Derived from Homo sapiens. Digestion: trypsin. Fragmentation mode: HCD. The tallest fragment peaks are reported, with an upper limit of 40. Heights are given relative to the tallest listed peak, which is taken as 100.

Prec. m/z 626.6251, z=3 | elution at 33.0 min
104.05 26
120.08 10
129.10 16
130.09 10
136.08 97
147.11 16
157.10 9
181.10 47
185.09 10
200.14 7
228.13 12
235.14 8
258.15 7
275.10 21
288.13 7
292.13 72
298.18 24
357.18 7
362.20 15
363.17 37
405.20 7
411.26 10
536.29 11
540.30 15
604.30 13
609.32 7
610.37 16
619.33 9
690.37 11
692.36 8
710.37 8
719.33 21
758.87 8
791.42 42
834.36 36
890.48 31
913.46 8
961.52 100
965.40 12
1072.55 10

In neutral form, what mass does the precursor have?
1876.853 Da, from (m/z − 1.00728) × 3.

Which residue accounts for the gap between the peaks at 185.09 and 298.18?
Subtraction gives 113.09, which matches the residue mass of leucine or isoleucine (L/I) (113.08).

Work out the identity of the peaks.
- y1 +K, 147.11
- y3 +SQ, 362.20
- y5 +NQ, 604.30
- y6 +N(deam), 719.33
- y7 +D, 834.36
- y8 +M, 965.40
- b2 +SP, 185.09
- b3 +L, 298.18
- b4 +I, 411.26
- b5 +E, 540.30
- b9, 913.46
- y1-H2O, 129.10
- y1-NH3, 130.09
- y2-NH3, 258.15
- b6-H2O, 609.32
- b7-H2O, 710.37
- a2, 157.10
- Imm-M, 104.05

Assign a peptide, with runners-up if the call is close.
SPLIESTANMDN(deam)NQSQK
Est. probability: 90%

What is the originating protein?
Protein phosphatase 1 regulatory subunit 12A (PPP1R12A, O14974), residues 299 to 315.

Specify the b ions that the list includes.
b2, b3, b4, b5 and b9.